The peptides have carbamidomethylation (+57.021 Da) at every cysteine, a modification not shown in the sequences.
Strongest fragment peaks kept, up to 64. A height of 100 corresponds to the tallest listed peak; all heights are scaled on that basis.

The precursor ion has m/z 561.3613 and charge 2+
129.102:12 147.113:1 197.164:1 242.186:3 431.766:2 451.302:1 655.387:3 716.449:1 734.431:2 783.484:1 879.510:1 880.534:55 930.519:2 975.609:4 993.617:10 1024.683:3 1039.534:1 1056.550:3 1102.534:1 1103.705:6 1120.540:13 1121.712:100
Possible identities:
#1 KLPKGKHSVK (0.99)
Modified residues: none
Molecular formula: C51H92N16O12
Monoisotopic mass: 1120.7081 Da
Precursor mass error: -0.0 ppm
Source protein: Poly [ADP-ribose] polymerase 1 (PARP1, P09874)
Location: 940-949
Species: Homo sapiens
Measured neutral mass: 1120.708 Da
Residues whose order the peaks leave open: G5-V9
Fragment annotation:
129.102 12 y_1-18
147.113 1 y_1
197.164 1 n/a
242.186 3 b_2
431.766 2 y_8-18^2+
451.302 1 n/a
655.387 3 y_6
716.449 1 n/a
734.431 2 n/a
783.484 1 y_7
879.510 1 n/a
880.534 55 y_8
930.519 2 n/a
975.609 4 b_9
993.617 10 y_9
1024.683 3 n/a
1039.534 1 n/a
1056.550 3 n/a
1102.534 1 n/a
1103.705 6 n/a
1120.540 13 n/a
1121.712 100 prec

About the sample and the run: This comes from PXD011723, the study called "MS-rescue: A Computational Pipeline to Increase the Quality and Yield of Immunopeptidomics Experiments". Source species: Homo sapiens. Sample details: strain: Jurkat; material: cells; health: T-cell acute lymphoblastic leukemia; treatment: lysis with Triton X-100; dose: 0.113% (w/v); detergent concentration: high relative to critical micelle concentration; extract: HLA class I immunoprecipitation (W6/32); fraction: pooled odd fractions. The samples were not digested with a protease. Run on Orbitrap Fusion Lumos.